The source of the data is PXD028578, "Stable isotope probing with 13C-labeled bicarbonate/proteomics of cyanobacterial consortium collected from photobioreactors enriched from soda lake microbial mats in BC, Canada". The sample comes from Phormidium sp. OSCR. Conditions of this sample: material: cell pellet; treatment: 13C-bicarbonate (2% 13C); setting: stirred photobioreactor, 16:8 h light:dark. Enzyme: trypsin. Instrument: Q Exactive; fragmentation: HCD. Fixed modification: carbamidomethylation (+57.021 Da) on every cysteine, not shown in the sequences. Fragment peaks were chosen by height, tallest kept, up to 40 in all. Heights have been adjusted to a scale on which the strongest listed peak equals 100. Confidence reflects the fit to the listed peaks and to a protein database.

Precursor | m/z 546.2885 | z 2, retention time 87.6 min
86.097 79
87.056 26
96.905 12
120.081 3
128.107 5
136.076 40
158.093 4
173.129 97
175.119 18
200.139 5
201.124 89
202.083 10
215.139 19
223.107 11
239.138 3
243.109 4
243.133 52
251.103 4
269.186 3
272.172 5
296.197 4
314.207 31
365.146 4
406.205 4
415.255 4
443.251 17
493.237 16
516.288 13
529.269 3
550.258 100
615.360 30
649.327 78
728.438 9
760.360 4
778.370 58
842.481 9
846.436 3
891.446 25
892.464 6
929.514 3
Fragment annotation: 86.097 [immonium L/I], 158.093 [y1-NH3], 173.129 [a2], 175.119 [y1], 201.124 [b2], 215.139 [internal LE-CO], 243.133 [internal LE], 296.197 [b3-H2O], 314.207 [b3], 406.205 [y4], 415.255 [a4], 443.251 [b4], 493.237 [y5], 550.258 [y6], 649.327 [y7], 760.360 [y8-H2O], 778.370 [y8], 891.446 [y9]
Best candidate: SLLEVGSSGSR
How sure: 99%
Not ruled out: n/a
Modified residues: none; Formula: C44H78N14O18; Monoisotopic mass: 1090.5619 Da; Error: +0.5 ppm; Matched intensity: 77%; Observed mass: 1090.562 Da